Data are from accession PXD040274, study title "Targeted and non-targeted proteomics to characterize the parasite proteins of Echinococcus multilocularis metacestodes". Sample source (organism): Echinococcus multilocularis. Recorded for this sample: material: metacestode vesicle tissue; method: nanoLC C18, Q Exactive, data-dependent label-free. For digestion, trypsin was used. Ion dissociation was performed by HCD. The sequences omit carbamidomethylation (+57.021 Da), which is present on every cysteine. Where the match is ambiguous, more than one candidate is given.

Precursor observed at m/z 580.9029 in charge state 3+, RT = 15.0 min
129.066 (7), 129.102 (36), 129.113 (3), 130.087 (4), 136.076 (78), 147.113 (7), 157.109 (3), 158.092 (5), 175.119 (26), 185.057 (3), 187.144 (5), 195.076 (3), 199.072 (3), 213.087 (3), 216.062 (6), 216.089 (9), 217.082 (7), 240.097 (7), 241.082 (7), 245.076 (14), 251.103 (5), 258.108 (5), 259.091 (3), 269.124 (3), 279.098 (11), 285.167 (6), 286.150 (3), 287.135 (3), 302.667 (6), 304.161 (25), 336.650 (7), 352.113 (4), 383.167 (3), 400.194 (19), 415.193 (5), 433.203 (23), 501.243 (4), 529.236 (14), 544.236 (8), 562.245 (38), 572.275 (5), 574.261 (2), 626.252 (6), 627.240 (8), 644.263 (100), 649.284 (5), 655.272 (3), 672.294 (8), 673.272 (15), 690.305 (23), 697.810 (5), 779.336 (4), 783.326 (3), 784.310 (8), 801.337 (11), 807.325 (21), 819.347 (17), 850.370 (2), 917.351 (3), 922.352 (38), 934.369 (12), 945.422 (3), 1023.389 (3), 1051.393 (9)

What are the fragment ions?
y1 (175.119), y2 (304.161), y3 (433.203), y4 (562.245), y5 (690.305), y6 (819.347), y7 (934.369), b2 (285.167), b3 (400.194), b4 (529.236), b5 (644.263), b6 (807.325), b7 (922.352), b8 (1051.393), y1-H2O (157.109), y1-NH3 (158.092), y2-H2O (286.150), y2-NH3 (287.135), y3-H2O (415.193), y4-H2O (544.236), y5-H2O (672.294), y5-NH3 (673.272), y5-H2O++ (336.650), y6-H2O (801.337), y7-NH3 (917.351), b3-NH3 (383.167), b5-H2O (626.252), b5-NH3 (627.240), a1 (129.113), a4 (501.243), a6 (779.336), internal-DE-CO (217.082), internal-EQ-H2O (240.097), internal-EE-H2O (241.082), internal-DE (245.076), internal-DY-CO (251.103), internal-EQ (258.108), internal-EE (259.091), internal-DY (279.098), imm Y (136.076)

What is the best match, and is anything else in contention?
RQDEDYDEQEEER
Chance of being right: 99%

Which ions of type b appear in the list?
b2, b3, b4, b5, b6, b7 and b8.

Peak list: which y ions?
y1, y2, y3, y4, y5, y6 and y7.

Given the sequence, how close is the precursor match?
Theoretical m/z 580.9030; mass error -0.1 ppm.

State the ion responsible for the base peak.
The identity of the m/z 644.263 peak is b5: the first 5 residues (RQDED), charge 1+.